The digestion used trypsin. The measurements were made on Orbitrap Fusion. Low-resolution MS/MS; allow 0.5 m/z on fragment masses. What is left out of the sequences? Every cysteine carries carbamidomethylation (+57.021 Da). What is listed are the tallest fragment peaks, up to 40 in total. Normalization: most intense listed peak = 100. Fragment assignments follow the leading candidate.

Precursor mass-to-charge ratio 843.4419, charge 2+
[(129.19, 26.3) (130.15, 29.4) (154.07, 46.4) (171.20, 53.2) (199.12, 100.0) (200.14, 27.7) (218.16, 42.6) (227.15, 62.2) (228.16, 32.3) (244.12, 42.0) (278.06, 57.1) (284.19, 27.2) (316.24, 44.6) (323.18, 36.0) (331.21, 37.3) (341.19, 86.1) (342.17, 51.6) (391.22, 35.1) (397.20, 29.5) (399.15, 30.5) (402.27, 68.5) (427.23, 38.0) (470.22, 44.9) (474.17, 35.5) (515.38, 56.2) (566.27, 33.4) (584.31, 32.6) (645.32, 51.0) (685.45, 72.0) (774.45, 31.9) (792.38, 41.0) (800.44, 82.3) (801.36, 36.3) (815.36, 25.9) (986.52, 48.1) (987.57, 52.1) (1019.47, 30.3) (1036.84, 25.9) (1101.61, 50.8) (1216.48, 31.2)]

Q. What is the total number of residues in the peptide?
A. It has 15 residues.

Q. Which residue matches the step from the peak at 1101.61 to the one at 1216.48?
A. Taking the difference yields 114.87, in agreement with aspartate (D), residue mass 115.03.

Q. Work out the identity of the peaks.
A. y(2) +AK = 218.16; y(3) +I = 331.21; y(4) +A = 402.27; y(5) +L = 515.38; y(7) +GL = 685.45; y(8) +D = 800.44; y(9) +W = 986.52; y(10) +D = 1101.61; y(11) +D = 1216.48; b(2) +LL = 227.15; b(3) +N = 341.19; b(4) +E = 470.22; y(1)-H2O = 129.19; y(1)-NH3 = 130.15; b(3)-H2O = 323.18; a(2) = 199.12; y(8) 13C = 801.36

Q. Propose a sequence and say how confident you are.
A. LLNEDDWDGLLAIAK
Chance of being right: 99%

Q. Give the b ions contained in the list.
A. b2, b3 and b4.

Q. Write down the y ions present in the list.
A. y2, y3, y4, y5, y7, y8, y9, y10 and y11.

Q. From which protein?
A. Methionine synthase (Tery_2492, Q111X5), residues 380 to 394.

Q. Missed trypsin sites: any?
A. No missed cleavages.